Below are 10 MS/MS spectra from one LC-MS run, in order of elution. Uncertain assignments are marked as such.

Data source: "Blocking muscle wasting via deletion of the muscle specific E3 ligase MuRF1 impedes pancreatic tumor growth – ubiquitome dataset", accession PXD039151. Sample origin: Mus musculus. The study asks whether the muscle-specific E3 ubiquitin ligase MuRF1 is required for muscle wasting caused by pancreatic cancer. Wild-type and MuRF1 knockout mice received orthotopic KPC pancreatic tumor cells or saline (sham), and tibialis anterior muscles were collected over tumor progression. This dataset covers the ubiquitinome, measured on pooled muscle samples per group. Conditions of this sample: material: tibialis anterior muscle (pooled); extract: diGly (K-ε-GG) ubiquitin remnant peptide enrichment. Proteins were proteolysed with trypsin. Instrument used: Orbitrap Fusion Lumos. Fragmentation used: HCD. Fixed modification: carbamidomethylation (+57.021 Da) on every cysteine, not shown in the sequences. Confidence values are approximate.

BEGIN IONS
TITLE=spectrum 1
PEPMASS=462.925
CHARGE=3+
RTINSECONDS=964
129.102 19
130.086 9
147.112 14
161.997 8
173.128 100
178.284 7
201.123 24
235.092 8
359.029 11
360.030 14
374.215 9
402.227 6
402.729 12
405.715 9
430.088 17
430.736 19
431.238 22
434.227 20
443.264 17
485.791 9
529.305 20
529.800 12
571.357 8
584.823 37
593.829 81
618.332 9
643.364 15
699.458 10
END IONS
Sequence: TVESAEAKKPAQK
Est. probability: 99%
From protein: Titin (Ttn, A0A5K1VVQ9)
Fragment assignments: {"a2": 173.128, "y11++": 593.829, "y11-H2O++": 584.823, "b2": 201.123, "y10++": 529.305, "y1-H2O": 129.102, "y4": 443.264, "y12++": 643.364, "y1": 147.112, "y6": 699.458, "y1-NH3": 130.086, "y9++": 485.791, "y5": 571.357}

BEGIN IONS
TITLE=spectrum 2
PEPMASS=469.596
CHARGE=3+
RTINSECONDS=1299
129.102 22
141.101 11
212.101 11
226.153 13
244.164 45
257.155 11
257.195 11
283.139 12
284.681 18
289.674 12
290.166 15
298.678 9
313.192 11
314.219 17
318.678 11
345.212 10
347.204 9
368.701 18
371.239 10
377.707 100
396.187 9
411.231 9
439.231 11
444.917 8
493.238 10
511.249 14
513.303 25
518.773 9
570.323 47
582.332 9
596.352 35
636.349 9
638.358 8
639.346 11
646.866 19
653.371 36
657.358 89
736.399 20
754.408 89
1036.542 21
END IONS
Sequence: KK(+114.04)PNAPSGPATPK
Est. probability: 65%
Lower-ranked matches: K(+114.04)KPNAPSGPATPK, probability 35%
From protein: Caveolae-associated protein 1 (Cavin1, Q3U4N4)
Fragment assignments (best match): {"y8++": 377.707, "y8": 754.408, "y7": 657.358, "y6": 570.323, "y2": 244.164, "b5": 653.371, "y5": 513.303, "y1-H2O": 129.102, "y11": 1036.542, "y8-H2O": 736.399, "y8-H2O++": 368.701, "int PSGPAT": 511.249, "y2-H2O": 226.153, "int PNA": 283.139, "int PN": 212.101, "y7-H2O": 639.346, "b5-NH3++": 318.678, "y5++": 257.155, "b8-NH3++": 439.231, "b2": 371.239, "y3": 345.212, "b5-NH3": 636.349, "y11++": 518.773, "b4": 582.332}

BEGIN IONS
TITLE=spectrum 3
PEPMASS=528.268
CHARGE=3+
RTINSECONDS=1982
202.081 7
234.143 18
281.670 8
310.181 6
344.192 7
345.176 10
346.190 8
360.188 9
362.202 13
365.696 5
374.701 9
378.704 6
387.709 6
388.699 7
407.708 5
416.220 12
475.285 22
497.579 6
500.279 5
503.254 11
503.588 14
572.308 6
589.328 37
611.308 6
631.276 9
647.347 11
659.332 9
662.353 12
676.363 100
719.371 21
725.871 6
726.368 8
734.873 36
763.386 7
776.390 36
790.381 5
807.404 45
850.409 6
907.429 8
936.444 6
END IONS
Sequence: KK(+114.04)EFEMSNLQSK
Est. probability: 65%
Lower-ranked matches: K(+114.04)KEFEMSNLQSK, probability 35%
Fragment assignments (best match): {"y6": 676.363, "y7": 807.404, "y5": 589.328, "b5": 776.390, "y4": 475.285, "y2": 234.143, "y3": 362.202, "b4": 647.347, "y3-NH3": 345.176, "y6-NH3": 659.332, "b6": 907.429, "y3-H2O": 344.192, "b5++": 388.699, "int SN": 202.081, "y8": 936.444, "y5-NH3": 572.308, "y7-NH3": 790.381, "b3": 500.279}

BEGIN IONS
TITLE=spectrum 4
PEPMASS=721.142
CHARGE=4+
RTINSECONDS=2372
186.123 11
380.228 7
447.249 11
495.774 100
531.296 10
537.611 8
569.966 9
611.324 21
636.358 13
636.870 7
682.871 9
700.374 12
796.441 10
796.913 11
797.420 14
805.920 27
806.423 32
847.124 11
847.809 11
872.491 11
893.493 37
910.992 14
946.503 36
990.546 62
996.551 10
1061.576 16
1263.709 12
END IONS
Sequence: GTGKPSRPSKPTVAMDPIAPPGKPQNPR
Est. probability: 90%
From protein: Titin (Ttn, A2ASS6)
Fragment assignments: {"y9++": 495.774, "y9": 990.546, "y8": 893.493, "b19++": 946.503, "b16++ isotope": 806.423, "b16++": 805.920, "y5": 611.324, "y10": 1061.576, "b18++": 910.992, "b16-H2O++ isotope": 797.420, "y12++": 636.358, "int GK": 186.123, "b16-H2O++": 796.913, "y8++": 447.249, "y10++": 531.296, "y7": 796.441, "b10": 996.551, "b17+++": 569.966, "b16+++": 537.611, "int PPGK": 380.228}

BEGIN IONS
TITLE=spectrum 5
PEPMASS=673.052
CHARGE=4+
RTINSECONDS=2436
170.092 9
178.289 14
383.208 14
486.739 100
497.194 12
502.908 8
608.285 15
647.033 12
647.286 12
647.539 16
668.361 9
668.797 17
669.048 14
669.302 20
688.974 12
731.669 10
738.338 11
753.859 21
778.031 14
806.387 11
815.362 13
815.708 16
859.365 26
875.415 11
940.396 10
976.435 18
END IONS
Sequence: NMNHIQSDNEYKQDYREWYR
Est. probability: 90%
From protein: Nebulin (Neb, A0A571BF58)
Fragment assignments: {"y6++": 486.739, "b14++": 859.365, "y10++": 753.859, "p-NH3++++ 2nd isotope": 669.302, "y14++": 976.435, "p-NH3++++": 668.797, "y8++": 608.285, "p-NH3++++ isotope": 669.048, "y18+++": 815.362, "b4": 497.194, "b6": 738.338, "y12++": 875.415, "y16+++": 731.669, "b8": 940.396, "y10+++": 502.908}

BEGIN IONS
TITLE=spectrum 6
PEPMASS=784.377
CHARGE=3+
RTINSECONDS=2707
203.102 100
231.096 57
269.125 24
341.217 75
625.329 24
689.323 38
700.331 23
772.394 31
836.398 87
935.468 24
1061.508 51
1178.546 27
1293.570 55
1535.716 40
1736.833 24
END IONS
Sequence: TEGGATVTVK(+114.04)DDQVFSM(+15.99)NPPK
Est. probability: 90%
From protein: Myosin-4 (Myh4, Q5SX39)
Fragment assignments: {"a2": 203.102, "y7": 836.398, "y3": 341.217, "b2": 231.096, "y11": 1293.570, "y12": 1535.716, "y6": 689.323, "y7-CH4SO": 772.394, "y10": 1178.546, "y6-CH4SO": 625.329, "y8": 935.468, "b13-NH3++": 700.331}

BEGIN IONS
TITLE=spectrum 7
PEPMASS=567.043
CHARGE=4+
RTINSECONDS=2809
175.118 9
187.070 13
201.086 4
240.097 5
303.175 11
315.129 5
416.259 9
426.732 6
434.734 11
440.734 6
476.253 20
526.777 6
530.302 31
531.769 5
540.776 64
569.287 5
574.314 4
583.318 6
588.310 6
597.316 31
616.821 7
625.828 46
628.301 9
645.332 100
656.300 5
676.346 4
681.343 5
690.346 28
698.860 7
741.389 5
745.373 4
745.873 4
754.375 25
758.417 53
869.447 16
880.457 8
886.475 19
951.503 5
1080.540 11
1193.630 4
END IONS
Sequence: KK(+114.04)HADSVAELGEQIDNLQR
Est. probability: 65%
Lower-ranked matches: K(+114.04)KHADSVAELGEQIDNLQR, probability 30%
Fragment assignments (best match): {"y5": 645.332, "b9++": 540.776, "y6": 758.417, "b11++": 625.828, "y4": 530.302, "b10++": 597.316, "b12++": 690.346, "b13++": 754.375, "b8++": 476.253, "y7": 886.475, "y7-NH3": 869.447, "int AD": 187.070, "b9": 1080.540, "y7-H2O++": 434.734, "y2": 303.175, "y1": 175.118, "y5-NH3": 628.301, "y3": 416.259, "b7": 880.457, "b11-H2O++": 616.821, "b7++": 440.734, "b10-H2O++": 588.310, "b9-H2O++": 531.769, "y6-NH3": 741.389, "int GEQ": 315.129, "b8": 951.503, "b12-H2O++": 681.343, "b5-H2O": 676.346, "b13-NH3++": 745.873, "b13-H2O++": 745.373, "int AE": 201.086, "b10": 1193.630}

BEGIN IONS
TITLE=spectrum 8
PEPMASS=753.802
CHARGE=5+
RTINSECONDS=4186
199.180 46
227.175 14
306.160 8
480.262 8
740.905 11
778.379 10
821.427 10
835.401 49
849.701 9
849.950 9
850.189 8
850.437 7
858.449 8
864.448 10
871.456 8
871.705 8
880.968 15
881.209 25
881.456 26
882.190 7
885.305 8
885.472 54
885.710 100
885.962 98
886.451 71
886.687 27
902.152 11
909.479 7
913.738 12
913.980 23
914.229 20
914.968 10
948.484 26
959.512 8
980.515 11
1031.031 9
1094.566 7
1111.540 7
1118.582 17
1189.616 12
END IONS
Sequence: LLGSIDIDHTQYKFGHTKVFFKAGLLGTLEEMR
Est. probability: 90%
From protein: Myosin-4 (Myh4, Q5SX39)
Fragment assignments: {"y7": 835.401, "a2": 199.180, "y8": 948.484, "y10": 1118.582, "b2": 227.175, "y11": 1189.616, "b24+++": 902.152, "y6": 778.379, "y2": 306.160, "y28+++": 1094.566}

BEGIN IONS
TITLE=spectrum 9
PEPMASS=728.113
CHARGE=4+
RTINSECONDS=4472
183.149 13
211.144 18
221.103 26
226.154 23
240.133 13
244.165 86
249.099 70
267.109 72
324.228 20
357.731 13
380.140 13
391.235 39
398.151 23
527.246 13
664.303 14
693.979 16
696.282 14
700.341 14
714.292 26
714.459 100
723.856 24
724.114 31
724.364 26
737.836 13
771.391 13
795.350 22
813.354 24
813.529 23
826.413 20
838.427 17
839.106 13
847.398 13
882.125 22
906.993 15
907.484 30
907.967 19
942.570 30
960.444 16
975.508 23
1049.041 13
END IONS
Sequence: EHMTTNVFHFTFMSEKEVPLIFPK
Est. probability: 90%
Fragment assignments: {"y6": 714.459, "y2": 244.165, "b2": 267.109, "b2-H2O": 249.099, "y3": 391.235, "y8": 942.570, "b6": 714.292, "p-NH3++++": 723.856, "b7": 813.354, "y7": 813.529, "y2-H2O": 226.154, "b3": 398.151, "y16++": 975.508, "b7-H2O": 795.350, "int PLI": 324.228, "int PL": 211.144, "y15++": 906.993, "b11-H2O++": 664.303, "b6-H2O": 696.282, "y17++": 1049.041, "int PL-CO": 183.149, "y6++": 357.731, "b3-H2O": 380.140, "b12-H2O++": 737.836}

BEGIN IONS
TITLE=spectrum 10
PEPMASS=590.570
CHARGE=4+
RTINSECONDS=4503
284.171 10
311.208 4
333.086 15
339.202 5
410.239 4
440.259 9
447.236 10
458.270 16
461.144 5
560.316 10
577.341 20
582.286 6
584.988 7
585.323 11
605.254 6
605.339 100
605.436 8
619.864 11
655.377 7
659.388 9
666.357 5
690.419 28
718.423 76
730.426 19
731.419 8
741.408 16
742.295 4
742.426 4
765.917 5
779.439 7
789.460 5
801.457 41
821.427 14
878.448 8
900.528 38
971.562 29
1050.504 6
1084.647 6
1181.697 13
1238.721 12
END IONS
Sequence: RSITFLCGDAGPLAVAAVLYHK
Est. probability: 99%
From protein: Glutathione S-transferase LANCL1 (Lancl1, O89112)
Fragment assignments: {"b5": 605.339, "b6": 718.423, "y7": 801.457, "y8": 900.528, "y9": 971.562, "a5": 577.341, "y6": 730.426, "y15++": 741.408, "b4": 458.270, "int CGD": 333.086, "y16++": 821.427, "y11": 1181.697, "y12": 1238.721, "y12++": 619.864, "y4": 560.316, "y3": 447.236, "y2": 284.171, "y5": 659.388, "b4-H2O": 440.259, "b7": 878.448, "y13++": 655.377, "y10": 1084.647, "b9": 1050.504, "int AGPL": 339.202}